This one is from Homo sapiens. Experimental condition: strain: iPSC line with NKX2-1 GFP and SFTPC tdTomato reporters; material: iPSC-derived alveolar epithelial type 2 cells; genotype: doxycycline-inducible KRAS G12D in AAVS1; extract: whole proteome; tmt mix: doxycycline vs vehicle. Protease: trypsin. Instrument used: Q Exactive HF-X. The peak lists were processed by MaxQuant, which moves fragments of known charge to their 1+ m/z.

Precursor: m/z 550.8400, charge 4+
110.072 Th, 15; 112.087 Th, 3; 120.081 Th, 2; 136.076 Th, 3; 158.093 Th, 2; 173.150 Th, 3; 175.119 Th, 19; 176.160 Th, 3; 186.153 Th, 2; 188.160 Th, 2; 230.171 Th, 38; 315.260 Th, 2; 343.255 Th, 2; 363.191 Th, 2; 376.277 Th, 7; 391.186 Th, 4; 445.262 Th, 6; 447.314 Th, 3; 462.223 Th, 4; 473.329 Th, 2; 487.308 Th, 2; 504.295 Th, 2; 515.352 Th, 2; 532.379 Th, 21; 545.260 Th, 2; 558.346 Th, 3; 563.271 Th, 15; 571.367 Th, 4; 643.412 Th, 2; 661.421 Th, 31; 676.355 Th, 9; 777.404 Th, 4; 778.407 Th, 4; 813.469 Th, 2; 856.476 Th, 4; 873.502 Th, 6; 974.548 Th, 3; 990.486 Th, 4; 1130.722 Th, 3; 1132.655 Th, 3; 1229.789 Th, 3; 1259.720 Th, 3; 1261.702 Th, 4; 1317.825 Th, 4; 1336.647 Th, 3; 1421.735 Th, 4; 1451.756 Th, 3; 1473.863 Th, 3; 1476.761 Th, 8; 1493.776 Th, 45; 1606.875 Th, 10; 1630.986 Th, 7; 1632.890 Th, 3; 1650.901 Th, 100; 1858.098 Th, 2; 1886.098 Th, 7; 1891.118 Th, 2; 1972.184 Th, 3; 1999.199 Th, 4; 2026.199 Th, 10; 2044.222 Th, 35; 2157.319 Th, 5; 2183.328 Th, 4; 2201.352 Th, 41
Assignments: [(110.072, "imm. H"), (112.087, "imm. R-NH3"), (158.093, "y1-NH3"), (175.119, "y1"), (230.171, "intact tag"), (315.260, "a1"), (343.255, "b1"), (515.352, "y2-NH3"), (532.379, "y2"), (571.367, "b3"), (1130.722, "b6"), (1229.789, "b7"), (1858.098, "y12")]
Call: [+229.1629]-LLDK[+229.1629]TTVSHNTK[+229.1629]R
Match probability: 0.99
Molecular formula: C88[13C]12H173N24[15N]3O27 | Theoretical neutral mass: 2199.3308 Da | Mass error: +0.0 ppm | Intensity explained: 21% | Bonds covered: 6 of 12 | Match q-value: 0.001 | Organism: Homo sapiens